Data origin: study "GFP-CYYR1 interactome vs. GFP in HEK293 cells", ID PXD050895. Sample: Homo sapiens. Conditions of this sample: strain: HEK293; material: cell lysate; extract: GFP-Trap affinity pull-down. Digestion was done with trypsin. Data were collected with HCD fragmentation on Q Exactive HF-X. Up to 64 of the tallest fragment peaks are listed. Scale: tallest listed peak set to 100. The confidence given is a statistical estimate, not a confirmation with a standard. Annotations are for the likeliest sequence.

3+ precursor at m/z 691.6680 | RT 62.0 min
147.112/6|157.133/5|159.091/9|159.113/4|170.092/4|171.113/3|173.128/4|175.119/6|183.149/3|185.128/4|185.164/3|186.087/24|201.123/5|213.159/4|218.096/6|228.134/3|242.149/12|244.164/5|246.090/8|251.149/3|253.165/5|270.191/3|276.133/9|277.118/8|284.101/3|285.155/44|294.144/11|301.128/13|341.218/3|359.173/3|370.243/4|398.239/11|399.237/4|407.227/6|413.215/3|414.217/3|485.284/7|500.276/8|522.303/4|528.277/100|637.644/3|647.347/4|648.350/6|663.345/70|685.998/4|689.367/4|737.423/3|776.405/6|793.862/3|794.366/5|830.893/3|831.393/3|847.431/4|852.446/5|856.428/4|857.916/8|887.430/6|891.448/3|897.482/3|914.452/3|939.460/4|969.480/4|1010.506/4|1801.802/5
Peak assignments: 857.92 y14(2+) | 500.28 y8(2+) | 246.09 b2 | 218.10 a2 | 175.12 y1 | 852.45 y7 | 794.37 y13(2+) isotope | 686.00 precursor-NH3(3+) | 522.30 y4 | 737.42 y6 | 359.17 b3 | 914.45 y15(2+) | 793.86 y13(2+)
Interpretation: NMIKEVDEDFDSKLSFR (0.90)
Mods: none
Calculated monoisotopic mass: 2071.9885 Da
Precursor error: -3.0 ppm
Share of listed intensity explained: 12%
Bonds covered: 8 of 16
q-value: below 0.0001
Order not fixed by the main ion series: N1-M2, E5-D9, S12-K13, L14-F16